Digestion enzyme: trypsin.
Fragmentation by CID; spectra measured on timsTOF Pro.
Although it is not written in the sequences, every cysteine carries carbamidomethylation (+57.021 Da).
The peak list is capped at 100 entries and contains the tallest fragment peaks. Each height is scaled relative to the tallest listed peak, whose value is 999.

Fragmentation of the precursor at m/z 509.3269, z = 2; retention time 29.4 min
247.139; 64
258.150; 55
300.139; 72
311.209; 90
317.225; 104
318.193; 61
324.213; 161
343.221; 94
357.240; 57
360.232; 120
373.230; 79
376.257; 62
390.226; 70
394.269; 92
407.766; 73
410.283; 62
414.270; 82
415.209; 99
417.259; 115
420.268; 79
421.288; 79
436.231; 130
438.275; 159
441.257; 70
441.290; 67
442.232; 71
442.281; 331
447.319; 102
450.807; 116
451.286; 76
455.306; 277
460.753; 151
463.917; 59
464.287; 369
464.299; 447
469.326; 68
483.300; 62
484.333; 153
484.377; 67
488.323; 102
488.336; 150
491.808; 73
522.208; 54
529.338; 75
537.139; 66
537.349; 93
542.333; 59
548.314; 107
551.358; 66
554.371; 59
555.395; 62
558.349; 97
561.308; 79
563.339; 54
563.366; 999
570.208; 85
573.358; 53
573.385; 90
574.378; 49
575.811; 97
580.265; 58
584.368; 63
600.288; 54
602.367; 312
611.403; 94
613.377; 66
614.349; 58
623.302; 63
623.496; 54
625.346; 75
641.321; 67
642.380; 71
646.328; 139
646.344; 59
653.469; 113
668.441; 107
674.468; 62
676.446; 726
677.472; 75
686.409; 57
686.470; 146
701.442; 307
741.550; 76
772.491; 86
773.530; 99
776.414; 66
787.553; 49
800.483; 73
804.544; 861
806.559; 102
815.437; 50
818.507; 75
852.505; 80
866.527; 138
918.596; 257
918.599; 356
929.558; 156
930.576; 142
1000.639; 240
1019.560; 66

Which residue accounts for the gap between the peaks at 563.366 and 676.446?
The difference is 113.080, which corresponds to leucine or isoleucine (L/I), residue mass 113.084.

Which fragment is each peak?
y3 = 317.23, internal IVF = 360.23, b7^2 = 407.77, b4-NH3 = 438.28, y8-NH3^2 = 451.29, b4 = 455.31, y4 = 464.29, b5-NH3 = 537.35, b5 = 554.37, y5 = 563.37, y6 = 676.45, b6 = 701.44, y7 = 804.54, y8 = 918.60

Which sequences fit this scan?
VNKIVFIGK (prob. 99%)